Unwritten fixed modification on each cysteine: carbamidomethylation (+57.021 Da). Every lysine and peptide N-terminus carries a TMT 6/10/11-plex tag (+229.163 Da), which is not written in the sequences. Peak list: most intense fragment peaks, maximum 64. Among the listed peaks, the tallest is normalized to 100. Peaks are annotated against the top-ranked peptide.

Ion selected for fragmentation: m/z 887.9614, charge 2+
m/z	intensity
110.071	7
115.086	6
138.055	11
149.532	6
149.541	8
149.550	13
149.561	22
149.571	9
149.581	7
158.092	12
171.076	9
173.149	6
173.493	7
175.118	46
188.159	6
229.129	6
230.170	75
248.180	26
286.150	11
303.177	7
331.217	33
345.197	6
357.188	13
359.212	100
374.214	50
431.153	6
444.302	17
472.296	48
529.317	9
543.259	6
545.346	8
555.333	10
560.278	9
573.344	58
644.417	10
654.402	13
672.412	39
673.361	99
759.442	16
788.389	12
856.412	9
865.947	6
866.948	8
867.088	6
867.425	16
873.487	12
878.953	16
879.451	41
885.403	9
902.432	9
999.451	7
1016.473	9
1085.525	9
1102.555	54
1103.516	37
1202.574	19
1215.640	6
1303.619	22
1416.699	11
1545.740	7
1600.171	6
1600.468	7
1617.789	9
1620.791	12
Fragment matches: y1 at 175.118, y3 at 303.177, y4 at 374.214, y6 at 560.278, y7 at 673.361, y8 at 788.389, y9 at 902.432, y10 at 1016.473, y12 at 1202.574, y13 at 1303.619, y14 at 1416.699, b1 at 359.212, b2 at 472.296, b3 at 573.344, b4 at 672.412, b5 at 759.442, b6 at 873.487, b8 at 1102.555, b9 at 1215.640, y1-17 at 158.092, y2-17 at 229.129, y3-17 at 286.150, y4-17 at 357.188, y9-17 at 885.403, y10-17 at 999.451, b3-18 at 555.333, b4-18 at 654.402, b8-17 at 1085.525, a1 at 331.217, a2 at 444.302, a3 at 545.346, a4 at 644.417, prec-18^2 at 878.953, prec-17^2 at 879.451, SNND internal at 431.153, cleaved tag at 230.170
Rank 1: ELTVSNNDIGEAGAR (confidence 99%)
Precursor mass error: +1.3 ppm
Intensity explained: 76%
Neutral mass: 1773.908 Da

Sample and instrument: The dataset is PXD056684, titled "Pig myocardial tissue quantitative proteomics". Species of origin: Sus scrofa domesticus. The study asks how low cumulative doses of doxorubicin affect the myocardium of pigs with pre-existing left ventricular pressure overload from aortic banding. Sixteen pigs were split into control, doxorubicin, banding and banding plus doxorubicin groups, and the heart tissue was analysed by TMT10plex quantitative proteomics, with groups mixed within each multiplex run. Conditions of this sample: strain: Large White; material: myocardial tissue. Cleaved with trypsin. The spectra come from Orbitrap Fusion, and fragmentation was by HCD.